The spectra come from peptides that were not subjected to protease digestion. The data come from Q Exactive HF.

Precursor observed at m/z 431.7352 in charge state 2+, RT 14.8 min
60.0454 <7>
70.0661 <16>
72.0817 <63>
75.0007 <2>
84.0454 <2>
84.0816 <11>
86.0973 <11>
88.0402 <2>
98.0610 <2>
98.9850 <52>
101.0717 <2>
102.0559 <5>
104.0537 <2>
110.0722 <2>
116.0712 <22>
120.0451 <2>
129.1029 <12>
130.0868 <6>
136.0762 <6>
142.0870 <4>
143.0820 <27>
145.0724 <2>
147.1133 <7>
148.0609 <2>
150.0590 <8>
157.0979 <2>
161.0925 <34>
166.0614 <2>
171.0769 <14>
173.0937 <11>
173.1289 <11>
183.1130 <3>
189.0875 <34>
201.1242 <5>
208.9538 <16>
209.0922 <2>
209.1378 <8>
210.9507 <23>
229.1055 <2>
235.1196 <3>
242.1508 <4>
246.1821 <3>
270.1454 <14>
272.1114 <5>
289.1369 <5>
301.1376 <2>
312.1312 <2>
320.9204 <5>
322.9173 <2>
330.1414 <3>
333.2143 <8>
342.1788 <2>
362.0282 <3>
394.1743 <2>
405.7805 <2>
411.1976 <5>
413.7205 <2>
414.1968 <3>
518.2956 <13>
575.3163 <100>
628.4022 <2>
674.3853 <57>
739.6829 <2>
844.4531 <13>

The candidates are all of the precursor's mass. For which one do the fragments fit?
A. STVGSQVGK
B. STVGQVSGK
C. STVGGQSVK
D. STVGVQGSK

C
The number of matched b and y ions is 5 for A, 5 for B, 7 for C and 5 for D.

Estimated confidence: secure
Peaks accounted for:
m/z 147.1133: y1 +K
m/z 246.1821: y2 +V
m/z 333.2143: y3 +S
m/z 518.2956: y5 +GQ
m/z 575.3163: y6 +G
m/z 674.3853: y7 +V
m/z 189.0875: b2 +ST
m/z 129.1029: y1-H2O
m/z 130.0868: y1-NH3
m/z 171.0769: b2-H2O
m/z 270.1454: b3-H2O
m/z 60.0454: a1
m/z 161.0925: a2
m/z 157.0979: internal VG
m/z 173.1289: internal TV-CO
m/z 183.1130: internal TV-H2O
m/z 201.1242: internal TV
m/z 330.1414: internal GGQS
m/z 342.1788: internal VGGQ
m/z 72.0817: V immonium
m/z 84.0454: Q-NH3 immonium
m/z 84.0816: K-NH3 immonium
m/z 101.0717: Q immonium